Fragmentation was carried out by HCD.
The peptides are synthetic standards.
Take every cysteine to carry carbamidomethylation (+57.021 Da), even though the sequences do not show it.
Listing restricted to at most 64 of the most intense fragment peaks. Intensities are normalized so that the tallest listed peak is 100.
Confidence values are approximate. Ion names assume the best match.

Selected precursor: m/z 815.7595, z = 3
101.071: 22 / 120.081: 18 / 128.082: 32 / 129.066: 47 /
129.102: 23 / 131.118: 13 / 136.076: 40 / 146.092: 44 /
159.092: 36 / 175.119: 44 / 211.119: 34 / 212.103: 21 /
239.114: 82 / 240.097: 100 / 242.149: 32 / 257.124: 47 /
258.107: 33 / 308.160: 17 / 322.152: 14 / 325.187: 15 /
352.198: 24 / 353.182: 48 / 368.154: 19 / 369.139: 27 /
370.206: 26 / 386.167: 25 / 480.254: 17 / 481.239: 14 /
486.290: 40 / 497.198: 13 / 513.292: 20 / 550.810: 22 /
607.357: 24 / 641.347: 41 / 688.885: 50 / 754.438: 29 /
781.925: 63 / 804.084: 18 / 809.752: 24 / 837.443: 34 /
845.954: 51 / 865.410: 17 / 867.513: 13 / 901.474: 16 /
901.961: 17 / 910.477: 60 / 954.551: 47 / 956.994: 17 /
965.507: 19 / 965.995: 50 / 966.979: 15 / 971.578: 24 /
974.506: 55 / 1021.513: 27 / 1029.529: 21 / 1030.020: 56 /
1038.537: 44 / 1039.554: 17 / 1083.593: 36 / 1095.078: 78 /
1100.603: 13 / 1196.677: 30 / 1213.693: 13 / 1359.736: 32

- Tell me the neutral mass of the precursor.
  First m/z − 1.00728, then × 3: 2444.257 Da.

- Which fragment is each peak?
  a1 = 101.071, imm. Y = 136.076, imm. W = 159.092, y1 = 175.119, b2-H2O = 239.114, b2-NH3 = 240.097, int QL = 242.149, b2 = 257.124, int QE = 258.107, b3-H2O = 352.198, b3-NH3 = 353.182, int QQE-H2O = 368.154, b3 = 370.206, int QQE = 386.167, b4-H2O = 480.254, b4-NH3 = 481.239, y8²⁺ = 486.290, y4-NH3 = 513.292, y9²⁺ = 550.810, y10²⁺ = 607.357, y5-NH3 = 641.347, y11²⁺ = 688.885, y6-NH3 = 754.438, y12²⁺ = 781.925, p-H2O³⁺ = 809.752, y13-NH3²⁺ = 837.443, y13²⁺ = 845.954, b7-H2O = 865.410, y7-NH3 = 867.513, y14-H2O²⁺ = 901.474, y14-NH3²⁺ = 901.961, y14²⁺ = 910.477, y8-NH3 = 954.551, y15-H2O²⁺ = 965.507, y15-NH3²⁺ = 965.995, y8 = 971.578, y15²⁺ = 974.506, y16-H2O²⁺ = 1029.529, y16-NH3²⁺ = 1030.020, y16²⁺ = 1038.537, y9-NH3 = 1083.593, y17²⁺ = 1095.078, y10-NH3 = 1196.677, y10 = 1213.693, y11-NH3 = 1359.736

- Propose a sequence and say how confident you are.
  QQLQQEQWYLESLIQARQR, very high, 99%

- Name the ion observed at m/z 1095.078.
  Peak at m/z 1095.078, assigned y17²⁺: the last 17 residues (LQQEQWYLESLIQARQR), charge 2+.

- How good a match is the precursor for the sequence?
  The error is +0.3 ppm relative to the theoretical m/z of 815.7593.

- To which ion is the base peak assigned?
  That's b2-NH3 at m/z 240.097, in other words the first 2 residues (QQ), charge 1+ after loss of ammonia.

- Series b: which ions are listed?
  b2 and b3.